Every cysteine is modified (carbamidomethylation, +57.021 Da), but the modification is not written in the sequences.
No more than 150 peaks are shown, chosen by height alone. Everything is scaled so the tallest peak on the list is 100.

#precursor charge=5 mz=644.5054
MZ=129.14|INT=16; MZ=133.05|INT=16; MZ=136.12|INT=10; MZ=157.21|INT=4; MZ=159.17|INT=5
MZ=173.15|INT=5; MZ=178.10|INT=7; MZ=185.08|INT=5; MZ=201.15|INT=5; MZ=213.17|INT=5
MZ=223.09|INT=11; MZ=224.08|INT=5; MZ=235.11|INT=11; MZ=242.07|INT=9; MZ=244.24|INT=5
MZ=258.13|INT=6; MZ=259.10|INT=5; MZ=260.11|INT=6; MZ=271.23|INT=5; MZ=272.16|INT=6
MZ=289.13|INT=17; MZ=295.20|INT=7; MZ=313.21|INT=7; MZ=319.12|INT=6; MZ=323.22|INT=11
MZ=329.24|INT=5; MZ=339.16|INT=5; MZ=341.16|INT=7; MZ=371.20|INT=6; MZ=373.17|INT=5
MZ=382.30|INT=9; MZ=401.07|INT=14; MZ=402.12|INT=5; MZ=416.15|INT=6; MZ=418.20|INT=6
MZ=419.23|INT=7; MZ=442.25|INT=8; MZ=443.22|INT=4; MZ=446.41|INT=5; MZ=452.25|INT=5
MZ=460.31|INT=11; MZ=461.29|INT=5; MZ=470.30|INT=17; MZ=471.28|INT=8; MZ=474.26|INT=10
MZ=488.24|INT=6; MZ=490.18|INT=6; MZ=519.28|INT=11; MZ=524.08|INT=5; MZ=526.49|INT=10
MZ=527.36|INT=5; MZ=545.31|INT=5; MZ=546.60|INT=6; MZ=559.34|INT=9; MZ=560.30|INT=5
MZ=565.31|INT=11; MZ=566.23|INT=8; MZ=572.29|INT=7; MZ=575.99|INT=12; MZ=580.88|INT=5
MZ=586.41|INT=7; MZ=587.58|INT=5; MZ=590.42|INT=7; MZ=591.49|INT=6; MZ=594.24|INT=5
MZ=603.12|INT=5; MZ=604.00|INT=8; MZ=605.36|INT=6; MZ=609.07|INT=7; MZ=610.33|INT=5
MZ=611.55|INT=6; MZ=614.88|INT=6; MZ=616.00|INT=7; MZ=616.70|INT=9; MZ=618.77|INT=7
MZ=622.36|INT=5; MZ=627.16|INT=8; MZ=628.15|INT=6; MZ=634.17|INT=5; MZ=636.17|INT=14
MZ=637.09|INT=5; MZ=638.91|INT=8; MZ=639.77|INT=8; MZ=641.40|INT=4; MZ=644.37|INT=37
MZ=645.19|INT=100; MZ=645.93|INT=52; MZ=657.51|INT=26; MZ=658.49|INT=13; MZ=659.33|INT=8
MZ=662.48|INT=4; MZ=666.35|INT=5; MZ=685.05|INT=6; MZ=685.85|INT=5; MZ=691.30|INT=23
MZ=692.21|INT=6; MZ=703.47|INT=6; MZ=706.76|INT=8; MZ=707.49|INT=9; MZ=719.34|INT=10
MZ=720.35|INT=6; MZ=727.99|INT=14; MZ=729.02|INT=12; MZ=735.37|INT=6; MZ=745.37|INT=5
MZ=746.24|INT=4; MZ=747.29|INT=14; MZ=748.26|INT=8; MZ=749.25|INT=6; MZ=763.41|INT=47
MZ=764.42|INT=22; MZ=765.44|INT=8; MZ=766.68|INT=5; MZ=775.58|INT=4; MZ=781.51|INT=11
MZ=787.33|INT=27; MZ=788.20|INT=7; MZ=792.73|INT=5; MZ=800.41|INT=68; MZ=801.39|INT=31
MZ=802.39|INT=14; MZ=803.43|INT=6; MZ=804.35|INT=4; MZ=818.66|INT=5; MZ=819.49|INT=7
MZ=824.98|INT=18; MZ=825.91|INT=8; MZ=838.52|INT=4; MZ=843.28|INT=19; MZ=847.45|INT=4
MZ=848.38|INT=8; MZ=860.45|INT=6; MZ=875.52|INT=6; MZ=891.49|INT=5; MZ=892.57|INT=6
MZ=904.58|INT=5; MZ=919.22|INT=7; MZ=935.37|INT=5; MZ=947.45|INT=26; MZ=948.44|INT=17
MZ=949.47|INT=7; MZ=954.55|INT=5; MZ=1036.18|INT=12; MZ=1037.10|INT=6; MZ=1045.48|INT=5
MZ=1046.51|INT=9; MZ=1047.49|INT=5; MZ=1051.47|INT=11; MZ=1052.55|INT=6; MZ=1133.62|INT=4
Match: CPCASGLLCQ(deam)PHSHSLVYVCKPTFVGSR
ID confidence: low
Neutral mass: 3217.491 Da
Explained peaks:
319.12	y3
565.31	y5
666.35	y6
763.41	y7
891.49	y8
1051.47	y9
657.51	y11++
875.52	y15++
919.22	y16++
1036.18	y18++
691.30	y18+++
787.33	y20+++
258.13	b2
847.45	b15++
745.37	y7-H2O
1133.62	y10-NH3
133.05	a1
575.99	y10++ or b5
136.12	imm Y
764.42	y7 isotope
1052.55	y9 isotope

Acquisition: The material is from Homo sapiens. Experimental condition: material: cerebrospinal fluid; clinical group: non-pregnant. The sample was digested using trypsin. Note that the data were acquired on Orbitrap Fusion Lumos with HCD fragmentation. Expect fragment mass errors of up to 0.5 m/z.